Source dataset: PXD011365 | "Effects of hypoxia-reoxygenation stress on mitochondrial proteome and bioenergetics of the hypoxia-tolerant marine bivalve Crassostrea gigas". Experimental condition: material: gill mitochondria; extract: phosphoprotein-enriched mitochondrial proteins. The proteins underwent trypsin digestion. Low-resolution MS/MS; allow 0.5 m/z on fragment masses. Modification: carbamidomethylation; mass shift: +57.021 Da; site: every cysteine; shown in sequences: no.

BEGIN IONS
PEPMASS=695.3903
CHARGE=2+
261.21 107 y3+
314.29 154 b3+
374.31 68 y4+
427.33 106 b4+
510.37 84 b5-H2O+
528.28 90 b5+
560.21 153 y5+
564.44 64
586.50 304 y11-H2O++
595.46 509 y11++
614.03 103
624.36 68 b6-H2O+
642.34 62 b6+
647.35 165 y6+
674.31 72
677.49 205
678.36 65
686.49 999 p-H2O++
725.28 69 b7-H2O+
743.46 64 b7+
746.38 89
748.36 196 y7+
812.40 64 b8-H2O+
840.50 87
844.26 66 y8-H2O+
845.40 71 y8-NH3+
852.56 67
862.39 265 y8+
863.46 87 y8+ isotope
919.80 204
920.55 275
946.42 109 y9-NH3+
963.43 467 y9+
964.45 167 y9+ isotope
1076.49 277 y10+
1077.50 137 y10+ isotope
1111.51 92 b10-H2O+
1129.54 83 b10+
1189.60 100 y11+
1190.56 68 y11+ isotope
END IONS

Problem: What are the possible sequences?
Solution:
  SIILTNTSWLGGK	0.99

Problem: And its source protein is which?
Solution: Cell cycle control protein 50A (A0A8W8N0S6), residues 304 to 316 (not unique: other genes encoding it, 4).

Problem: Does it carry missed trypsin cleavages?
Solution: Count: 0.